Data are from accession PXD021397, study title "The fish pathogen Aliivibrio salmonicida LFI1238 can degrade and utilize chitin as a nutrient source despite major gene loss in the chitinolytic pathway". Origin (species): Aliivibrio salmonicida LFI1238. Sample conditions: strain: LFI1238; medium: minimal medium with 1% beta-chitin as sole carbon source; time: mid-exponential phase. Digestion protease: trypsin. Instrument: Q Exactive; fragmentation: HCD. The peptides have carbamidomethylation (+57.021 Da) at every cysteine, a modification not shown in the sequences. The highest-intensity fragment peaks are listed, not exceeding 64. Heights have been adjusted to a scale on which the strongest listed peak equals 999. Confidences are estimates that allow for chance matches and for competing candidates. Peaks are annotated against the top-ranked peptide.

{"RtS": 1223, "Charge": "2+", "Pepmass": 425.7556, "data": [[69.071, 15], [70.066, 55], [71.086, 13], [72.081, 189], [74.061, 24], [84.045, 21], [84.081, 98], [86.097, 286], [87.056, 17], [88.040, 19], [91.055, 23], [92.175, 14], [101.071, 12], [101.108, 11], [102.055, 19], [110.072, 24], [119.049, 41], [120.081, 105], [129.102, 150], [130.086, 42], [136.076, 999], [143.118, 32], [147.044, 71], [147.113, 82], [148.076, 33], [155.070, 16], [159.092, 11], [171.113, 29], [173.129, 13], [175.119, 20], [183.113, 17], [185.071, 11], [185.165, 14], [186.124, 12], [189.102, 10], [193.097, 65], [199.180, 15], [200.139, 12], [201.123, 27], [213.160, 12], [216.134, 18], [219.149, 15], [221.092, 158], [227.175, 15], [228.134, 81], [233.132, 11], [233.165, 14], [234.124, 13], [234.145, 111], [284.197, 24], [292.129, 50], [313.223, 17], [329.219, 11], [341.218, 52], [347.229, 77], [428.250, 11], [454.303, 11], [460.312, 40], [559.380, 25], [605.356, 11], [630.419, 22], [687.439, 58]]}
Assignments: 136.076: imm. Y, 86.097: imm. L/I, 72.081: imm. V, 221.092: b2, 129.102: y1-H2O, 234.145: y2, 84.081: imm. K-NH3, 147.113: y1, 228.134: int. GAV, 347.229: y3, 193.097: a2, 687.439: y7, 341.218: int. GAVI, 292.129: b3, 130.086: y1-NH3, 460.312: y4, 143.118: int. AV-CO, 171.113: int. AV, 201.123: int. LS, 559.380: y5, 284.197: int. AVI, 630.419: y6, 216.134: y2-H2O, 183.113: int. LS-H2O, 199.180: int. IL-CO, 227.175: int. IL, 185.165: int. VI-CO, 173.129: int. LS-CO, 213.160: int. VI, 329.219: y3-H2O, 101.108: imm. K
Top candidate: YGAVILSK
Match confidence: 0.99
Modified residues: none
Chemical formula: C40H67N9O11
Calculated monoisotopic mass: 849.4960 Da
Error: +0.8 ppm
Matched intensity: 80%
Organism: Aliivibrio salmonicida
Measured neutral mass: 849.497 Da
Residues whose order the peaks leave open: none